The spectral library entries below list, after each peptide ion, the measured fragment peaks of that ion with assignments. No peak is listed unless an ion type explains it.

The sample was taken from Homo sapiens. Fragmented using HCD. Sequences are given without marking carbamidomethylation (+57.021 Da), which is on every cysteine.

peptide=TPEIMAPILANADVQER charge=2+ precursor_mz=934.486
(171.1128,0.046) = a2
(175.1189,0.045) = y1
(181.0966,0.024) = b2-H2O
(199.1077,0.130) = b2
(227.1024,0.152) = internal-PE
(310.1382,0.044) = b3-H2O
(328.1497,0.302) = b3
(340.1864,0.123) = internal-PEI
(413.2376,0.108) = a4
(423.2220,0.032) = b4-H2O
(441.2335,0.226) = b4
(471.2273,0.056) = internal-PEIM
(531.2889,0.125) = y4
(542.2646,0.046) = internal-PEIMA
(544.2755,0.040) = a5
(554.2645,0.064) = b5-H2O
(572.2763,0.113) = b5
(613.3276,0.043) = y11^2
(615.3142,0.065) = a6
(625.3014,0.175) = b6-H2O
(643.3119,0.152) = b6
(646.3150,0.033) = y5
(717.3508,0.031) = y6
(831.3905,0.069) = y7
(902.4360,0.143) = y8
(1015.5212,0.117) = y9
(1128.5996,0.049) = y10
(1208.6300,0.025) = y11-NH3
(1225.6533,1.000) = y11
(1296.6915,0.348) = y12
(1427.7322,0.270) = y13
(1540.8016,0.039) = y14
(1669.8505,0.037) = y15
Probability: 0.99

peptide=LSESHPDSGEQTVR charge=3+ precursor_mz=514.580
(110.0725,0.146) = imm(H)
(173.1298,0.122) = a2
(175.1203,0.058) = y1
(183.1142,0.016) = b2-H2O
(197.1050,0.041) = internal-SH-CO
(201.1248,0.095) = b2
(225.1002,0.099) = internal-SH
(274.1894,0.023) = y2
(336.1330,0.056) = internal-ESH-H2O
(354.1433,0.060) = internal-ESH
(375.2387,0.063) = y3
(441.1754,0.148) = internal-SESH
(494.7432,0.094) = y9^2
(503.2975,0.107) = y4
(526.2675,0.026) = a5
(536.2511,0.011) = b5-H2O
(554.2652,0.055) = b5
(563.2738,0.079) = y10^2
(597.7855,0.010) = y11-H2O^2
(598.2825,0.011) = y11-H2O^2 isotope
(606.7886,0.123) = y11^2
(632.3390,0.018) = y5
(662.3054,0.120) = y12-H2O^2
(671.3094,0.194) = y12^2
(689.3646,0.032) = y6
(705.8198,0.100) = y13-H2O^2
(714.8264,1.000) = y13^2
(776.3946,0.151) = y7
(891.4216,0.063) = y8
(970.4711,0.027) = y9-H2O
(988.4769,0.784) = y9
Probability: 0.99

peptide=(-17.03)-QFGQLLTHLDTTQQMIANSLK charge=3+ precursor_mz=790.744
(110.0720,0.106) = imm(H)
(130.0863,0.074) = y1-NH3
(147.1132,0.212) = y1
(186.0876,0.609) = internal-GQ
(230.1131,0.106) = internal-TQ
(231.1131,0.190) = a2
(239.1144,0.293) = internal-TH
(257.1252,0.076) = internal-QQ
(259.1076,0.264) = b2
(333.1570,0.517) = internal-FGQ
(347.2287,0.185) = y3
(352.1971,0.184) = internal-LTH
(416.1916,0.065) = a4
(444.1883,1.000) = b4
(444.2443,0.101) = y4-NH3
(461.2712,0.260) = y4
(467.2247,0.279) = internal-THLD
(515.2827,0.067) = y5-NH3
(529.2758,0.077) = a5
(532.3102,0.927) = y5
(540.2457,0.065) = b5-NH3
(557.2725,0.583) = b5
(645.3914,0.868) = y6
(670.3509,0.066) = b6
(771.4042,0.077) = b7
(776.4332,0.919) = y7
(886.4761,0.076) = y8-H2O
(887.4576,0.375) = y8-NH3
(904.4933,0.805) = y8
(908.4623,0.211) = b8
(1021.5519,0.292) = b9
(1032.5540,0.325) = y9
(1133.5962,0.214) = y10
(1136.5724,0.842) = b10
(1219.6069,0.289) = b11-H2O
(1234.6440,0.085) = y11
(1237.6271,0.389) = b11
(1320.6631,0.246) = b12-H2O
(1338.6771,0.225) = b12
(1349.6670,0.084) = y12
Probability: 0.99

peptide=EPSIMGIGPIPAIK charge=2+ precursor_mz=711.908
(129.1032,0.072) = y1-H2O
(130.0872,0.022) = y1-NH3
(141.1028,0.035) = internal-PA-CO
(147.1137,0.068) = y1
(167.0825,0.021) = internal-PS-H2O
(169.0976,0.178) = internal-PA
(173.1295,0.429) = internal-SI-CO
(183.1503,0.057) = internal-PI-CO
(185.0936,0.020) = internal-PS
(199.1090,0.024) = a2
(201.1249,0.017) = internal-SI
(209.0924,0.102) = b2-H2O
(211.1445,0.014) = internal-PI
(228.1340,0.014) = internal-GIG
(242.1862,0.019) = y2-H2O
(260.1985,0.123) = y2
(268.1650,0.017) = internal-IGP
(282.1819,0.131) = internal-IPA
(296.1258,0.134) = b3-H2O
(298.1785,0.016) = internal-PSI
(379.2376,0.023) = internal-PIPA
(389.1877,0.014) = internal-SIMG
(409.2104,0.412) = b4-H2O
(410.2772,0.061) = y4-H2O
(428.2891,1.000) = y4
(540.2503,0.124) = b5-H2O
(597.2709,0.140) = b6-H2O
(638.4244,0.084) = y6
(695.4484,0.385) = y7
(808.5273,0.064) = y8
(865.5482,0.244) = y9
(996.5974,0.245) = y10
(1196.7195,0.021) = y12
Probability: 0.99

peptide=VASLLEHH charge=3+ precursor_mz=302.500
(110.0719,0.477) = imm(H)
(131.0821,0.210) = internal-AS-CO
(143.1183,0.292) = a2
(156.0772,0.787) = y1
(159.0769,0.197) = internal-AS
(171.1134,0.148) = b2
(173.1290,0.945) = internal-SL-CO
(183.1126,0.024) = internal-SL-H2O
(199.1807,0.146) = internal-LL-CO
(201.1241,0.205) = internal-SL
(227.1762,0.031) = internal-LL
(240.1354,0.133) = b3-H2O
(249.0982,0.122) = internal-EH-H2O
(254.1500,0.201) = internal-ASL-H2O
(258.1451,0.107) = b3
(267.1095,0.261) = internal-EH
(268.1350,0.066) = y4^2
(272.1611,0.065) = internal-ASL
(275.1256,0.532) = y2-H2O
(293.1364,0.351) = y2
(324.6777,0.186) = y5^2
(353.2166,0.023) = b4-H2O
(362.1833,0.088) = internal-LEH-H2O
(368.1914,0.103) = y6^2
(380.1934,0.360) = internal-LEH
(394.7049,0.029) = y7-H2O^2
(403.7135,0.071) = y7^2
(404.1670,0.215) = y3-H2O
(422.1790,0.454) = y3
(493.2761,0.090) = internal-LLEH
(517.2504,0.074) = y4-H2O
(535.2640,1.000) = y4
(648.3481,0.279) = y5
(717.3707,0.027) = y6-H2O
(735.3828,0.134) = y6
Probability: 0.99

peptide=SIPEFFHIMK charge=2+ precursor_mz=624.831
(110.0722,0.053) = imm(H)
(120.0819,0.025) = imm(F)
(129.1031,0.060) = y1-H2O
(130.0870,0.044) = y1-NH3
(147.1134,0.142) = y1
(173.1298,1.000) = a2
(199.1091,0.399) = internal-PE-CO
(201.1238,0.056) = b2
(223.1566,0.041) = internal-HI-CO
(227.1041,0.482) = internal-PE
(251.1513,0.086) = internal-HI
(278.1546,0.166) = y2
(285.1344,0.032) = internal-FH
(374.1730,0.109) = internal-PEF
(391.2384,0.049) = y3
(398.2184,0.051) = internal-FHI
(432.2050,0.143) = internal-FFH
(524.7710,0.538) = y8^2
(528.2983,0.149) = y4
(545.2870,0.106) = internal-FFHI
(561.2456,0.044) = internal-EFFH
(658.3029,0.471) = internal-PEFFH
(675.3613,0.110) = y5
(771.3844,0.306) = internal-PEFFHI
(822.4415,0.449) = y6
(933.4613,0.033) = y7-H2O
(951.4749,0.212) = y7
(1048.5325,0.341) = y8
Probability: 0.99